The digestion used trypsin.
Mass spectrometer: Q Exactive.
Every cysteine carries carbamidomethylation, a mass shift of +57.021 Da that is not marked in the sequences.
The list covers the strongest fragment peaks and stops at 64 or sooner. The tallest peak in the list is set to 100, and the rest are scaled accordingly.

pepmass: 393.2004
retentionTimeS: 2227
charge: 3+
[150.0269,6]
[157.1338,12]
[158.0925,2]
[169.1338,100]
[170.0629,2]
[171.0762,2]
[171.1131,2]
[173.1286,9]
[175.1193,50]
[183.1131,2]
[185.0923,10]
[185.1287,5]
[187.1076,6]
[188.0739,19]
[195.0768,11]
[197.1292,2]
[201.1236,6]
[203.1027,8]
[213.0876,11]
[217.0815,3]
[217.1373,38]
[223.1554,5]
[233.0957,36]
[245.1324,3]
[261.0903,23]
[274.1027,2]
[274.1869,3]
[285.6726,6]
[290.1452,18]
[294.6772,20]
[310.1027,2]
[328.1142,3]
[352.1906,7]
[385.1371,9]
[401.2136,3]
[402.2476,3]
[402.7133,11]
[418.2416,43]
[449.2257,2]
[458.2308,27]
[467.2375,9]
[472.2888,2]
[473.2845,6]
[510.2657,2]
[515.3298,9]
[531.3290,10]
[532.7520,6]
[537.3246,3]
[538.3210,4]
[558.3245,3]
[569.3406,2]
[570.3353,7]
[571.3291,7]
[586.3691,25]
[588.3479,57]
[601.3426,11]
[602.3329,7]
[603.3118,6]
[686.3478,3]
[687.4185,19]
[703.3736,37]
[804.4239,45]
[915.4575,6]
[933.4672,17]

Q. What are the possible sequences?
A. LMETDGLKDR
Posterior probability: 99%

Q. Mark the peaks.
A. 175.1193 = y1; 290.1452 = y2; 418.2416 = y3; 531.3290 = y4; 588.3479 = y5; 294.6772 = y5(2+); 703.3736 = y6; 352.1906 = y6(2+); 804.4239 = y7; 402.7133 = y7(2+); 933.4672 = y8; 467.2375 = y8(2+); 532.7520 = y9(2+); 245.1324 = b2; 158.0925 = y1-NH3; 401.2136 = y3-NH3; 570.3353 = y5-H2O; 285.6726 = y5-H2O(2+); 686.3478 = y6-NH3; 915.4575 = y8-H2O; 458.2308 = y8-H2O(2+); 217.1373 = a2; 171.1131 = internal-GL; 217.0815 = internal-TD; 233.0957 = internal-ME-CO; 261.0903 = internal-ME; 274.1027 = internal-TDG